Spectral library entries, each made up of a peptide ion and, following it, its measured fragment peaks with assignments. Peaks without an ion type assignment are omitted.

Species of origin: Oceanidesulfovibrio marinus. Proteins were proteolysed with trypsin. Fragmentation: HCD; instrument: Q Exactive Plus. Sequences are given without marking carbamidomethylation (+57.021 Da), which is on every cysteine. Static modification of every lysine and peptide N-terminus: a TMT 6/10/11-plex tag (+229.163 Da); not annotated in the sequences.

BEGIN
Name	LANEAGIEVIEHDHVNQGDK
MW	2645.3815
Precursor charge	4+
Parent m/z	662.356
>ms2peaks
102.055: 19.1 [imm E]
110.071: 24.6 [imm H]
230.170: 38.2 [whole tag]
376.275: 49.8 [y1]
491.303: 10.5 [y2]
528.334: 18.2 [b3]
548.323: 37.8 [y3]
639.820: 22.9 [y9^2+]
657.378: 40.6 [b4]
676.382: 15.8 [y4]
695.836: 12.4 [y10-17^2+]
704.344: 26.8 [y10^2+]
728.412: 23.8 [b5]
760.886: 36.4 [y11^2+]
785.434: 100.0 [b6]
790.424: 25.1 [y5]
810.420: 24.1 [y12^2+]
810.922: 30.7 [b13^2+]
865.940: 15.5 [y13-18^2+]
874.941: 30.3 [y13^2+]
898.521: 13.8 [b7]
960.000: 10.9 [y15^2+]
1027.560: 26.2 [b8]
END
Confidence in the match: secure, 99%